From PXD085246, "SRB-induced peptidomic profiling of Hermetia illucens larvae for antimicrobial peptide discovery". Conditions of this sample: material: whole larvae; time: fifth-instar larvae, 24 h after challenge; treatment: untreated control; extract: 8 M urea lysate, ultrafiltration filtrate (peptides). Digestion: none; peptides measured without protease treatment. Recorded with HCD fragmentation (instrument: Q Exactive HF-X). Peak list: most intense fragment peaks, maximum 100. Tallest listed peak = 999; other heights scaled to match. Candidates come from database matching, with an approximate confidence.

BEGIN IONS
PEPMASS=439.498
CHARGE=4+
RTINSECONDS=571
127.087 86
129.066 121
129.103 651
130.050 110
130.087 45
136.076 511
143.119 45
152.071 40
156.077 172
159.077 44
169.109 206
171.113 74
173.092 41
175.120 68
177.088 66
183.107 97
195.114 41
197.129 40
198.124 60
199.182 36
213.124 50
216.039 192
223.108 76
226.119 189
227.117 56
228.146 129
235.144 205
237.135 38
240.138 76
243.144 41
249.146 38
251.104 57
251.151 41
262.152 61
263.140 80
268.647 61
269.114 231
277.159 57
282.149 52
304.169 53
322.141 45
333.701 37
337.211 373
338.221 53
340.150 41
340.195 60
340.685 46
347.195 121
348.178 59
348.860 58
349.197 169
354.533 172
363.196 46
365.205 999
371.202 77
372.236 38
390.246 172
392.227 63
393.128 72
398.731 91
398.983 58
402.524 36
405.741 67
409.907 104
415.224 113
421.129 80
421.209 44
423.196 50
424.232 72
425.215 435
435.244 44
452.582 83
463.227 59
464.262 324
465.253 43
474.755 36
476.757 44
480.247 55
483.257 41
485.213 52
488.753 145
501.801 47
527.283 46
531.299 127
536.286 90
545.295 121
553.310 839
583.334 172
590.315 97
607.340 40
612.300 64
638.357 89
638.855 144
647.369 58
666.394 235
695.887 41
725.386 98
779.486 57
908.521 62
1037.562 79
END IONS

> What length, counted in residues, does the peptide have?
A total of 14 residues.

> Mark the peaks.
y(3) = 425.215; y(4) = 553.310; y(4)++ = 277.159; y(5) = 666.394; y(5)++ = 333.701; y(6) = 779.486; y(6)++ = 390.246; y(7) = 908.521; y(8) = 1037.562; y(9)++ = 583.334; y(10)++ = 647.369; y(11)++ = 695.887; y(11)+++ = 464.262; b(2) = 228.146; b(3) = 365.205; b(3)++ = 183.107; b(5) = 590.315; b(7)++ = 424.232; b(8)++ = 488.753; b(9)++ = 545.295; y(4)-NH3 = 536.286; y(4)-NH3++ = 268.647; y(10)-H2O++ = 638.357; y(10)-NH3++ = 638.855; b(3)-H2O = 347.195; b(3)-NH3 = 348.178; b(7)-H2O++ = 415.224; a(3) = 337.211; parent-NH3++++ = 435.244; int PQ-CO = 198.124; int PQ = 226.119; int KSR = 372.236; int PQKE = 483.257; int PQKEE = 612.300; int PQKEEL = 725.386; immonium Y = 136.076

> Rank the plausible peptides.
RAHPQKEELIKSRY [secure]

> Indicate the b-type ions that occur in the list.
b2, b3, b5, b7, b8 and b9.

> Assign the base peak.
m/z 365.205, ion b(3), the first 3 residues (RAH), charge 1+.

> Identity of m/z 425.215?
m/z 425.215 corresponds to y(3), i.e. the last 3 residues (SRY), charge 1+.

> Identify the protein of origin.
Uncharacterized protein (HERILL_LOCUS5471, A0A7R8UKB6), residues 109 to 122.